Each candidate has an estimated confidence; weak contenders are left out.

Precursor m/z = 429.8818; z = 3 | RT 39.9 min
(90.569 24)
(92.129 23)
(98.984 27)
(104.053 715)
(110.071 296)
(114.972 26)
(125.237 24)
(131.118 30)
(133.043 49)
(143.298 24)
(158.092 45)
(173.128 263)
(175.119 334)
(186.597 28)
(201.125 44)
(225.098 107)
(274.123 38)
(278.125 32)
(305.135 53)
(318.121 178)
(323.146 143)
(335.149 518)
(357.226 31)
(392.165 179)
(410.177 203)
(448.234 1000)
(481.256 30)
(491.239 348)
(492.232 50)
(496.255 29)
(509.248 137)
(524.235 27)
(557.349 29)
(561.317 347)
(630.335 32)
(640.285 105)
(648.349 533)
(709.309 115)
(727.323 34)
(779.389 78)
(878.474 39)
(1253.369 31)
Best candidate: NAHSVMSLLC(+57.02)R, 0.99
Mods: carbamidomethylation on C10
Monoisotopic mass: 1286.6224 Da
Precursor mass error: +0.9 ppm
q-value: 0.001
Organism: Helicobacter pylori
Marked peaks:
(90.569 24) <?>
(92.129 23) <?>
(98.984 27) <?>
(104.053 715) <immonium M>
(110.071 296) <immonium H>
(114.972 26) <?>
(125.237 24) <?>
(131.118 30) <?>
(133.043 49) <immonium C(cam)>
(143.298 24) <?>
(158.092 45) <a2+>
(173.128 263) <SL-CO internal>
(175.119 334) <y1+>
(186.597 28) <?>
(201.125 44) <SL internal>
(225.098 107) <HS internal>
(274.123 38) <LC(+57.02) internal>
(278.125 32) <?>
(305.135 53) <b3-H2O+>
(318.121 178) <y2-NH3+>
(323.146 143) <b3+>
(335.149 518) <y2+>
(357.226 31) <?>
(392.165 179) <b4-H2O+>
(410.177 203) <b4+>
(448.234 1000) <y3+>
(481.256 30) <?>
(491.239 348) <b5-H2O+>
(492.232 50) <?>
(496.255 29) <?>
(509.248 137) <b5+>
(524.235 27) <?>
(557.349 29) <?>
(561.317 347) <y4+>
(630.335 32) <y5-H2O+>
(640.285 105) <b6+>
(648.349 533) <y5+>
(709.309 115) <b7-H2O+>
(727.323 34) <b7+>
(779.389 78) <y6+>
(878.474 39) <?>
(1253.369 31) <?>

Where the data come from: Recorded for this sample: organism: Helicobacter pylori. The protein sample was treated with trypsin for digestion.